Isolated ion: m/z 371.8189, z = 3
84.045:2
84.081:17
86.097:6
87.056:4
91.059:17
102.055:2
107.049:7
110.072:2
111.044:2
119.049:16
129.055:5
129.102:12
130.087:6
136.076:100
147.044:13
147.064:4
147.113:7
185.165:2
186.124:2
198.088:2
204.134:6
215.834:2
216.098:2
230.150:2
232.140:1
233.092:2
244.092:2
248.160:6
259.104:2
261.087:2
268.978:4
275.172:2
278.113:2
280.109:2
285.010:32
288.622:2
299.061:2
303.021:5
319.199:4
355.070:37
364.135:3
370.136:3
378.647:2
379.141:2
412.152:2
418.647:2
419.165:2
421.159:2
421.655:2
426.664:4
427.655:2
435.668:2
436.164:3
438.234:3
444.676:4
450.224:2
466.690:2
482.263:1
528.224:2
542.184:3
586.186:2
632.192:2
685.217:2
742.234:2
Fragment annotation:
136.076: Imm-Y
84.081: Imm-K-NH3
129.102: y1-H2O+
147.113: y1+
130.087: y1-NH3+
248.160: y2+
87.056: Imm-N
319.199: y3+
466.690: y8-H2O++
230.150: y2-H2O+
261.087: b2-NH3+
278.113: b2+
632.192: b5+
482.263: y4+
First choice: YNESNYATK and an aluminium ion in place of three protons (+23.958 Da), position not fixed by the fragments, 75%
Measured neutral mass: 1112.435 Da

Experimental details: The sample was sourced from Segatella baroniae B14. Sample conditions: strain: B14; material: cells; medium: M2-B. enzyme=trypsin. Instrument = Q Exactive HF; fragmentation = HCD.